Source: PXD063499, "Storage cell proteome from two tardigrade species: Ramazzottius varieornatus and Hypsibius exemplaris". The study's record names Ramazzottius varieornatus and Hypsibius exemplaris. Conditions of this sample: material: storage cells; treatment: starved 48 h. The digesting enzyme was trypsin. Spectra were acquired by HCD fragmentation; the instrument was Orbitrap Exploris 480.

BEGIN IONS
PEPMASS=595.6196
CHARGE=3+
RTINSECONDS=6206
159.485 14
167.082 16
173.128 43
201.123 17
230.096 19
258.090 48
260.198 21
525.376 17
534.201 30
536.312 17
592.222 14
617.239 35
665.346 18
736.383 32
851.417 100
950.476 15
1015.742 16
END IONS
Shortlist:
- LSPC[Carbamidomethyl]FETVDAEEFLK 0.99
Modifications: carbamidomethylation on C4
Chemical formula: C80H121N17O27S
Theoretical neutral mass: 1783.8339 Da
Intensity explained: 76%
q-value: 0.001
Protein: Vitellogenin domain-containing protein (RvY_01091-1, A0A1D1UL60)
Residues: 2894-2908
Neutral mass: 1783.837 Da
Order not shown by the fragments: L1-S2, P3-T7, E12-F13, L14-K15
Ions assigned: 260.198: y2, 536.312: y4, 665.346: y5, 736.383: y6, 851.417: y7, 950.476: y8, 201.123: b2, 173.128: a2, 230.096: internal PC[Carbamidomethyl]-CO, 258.090: internal PC[Carbamidomethyl], 534.201: internal PC[Carbamidomethyl]FE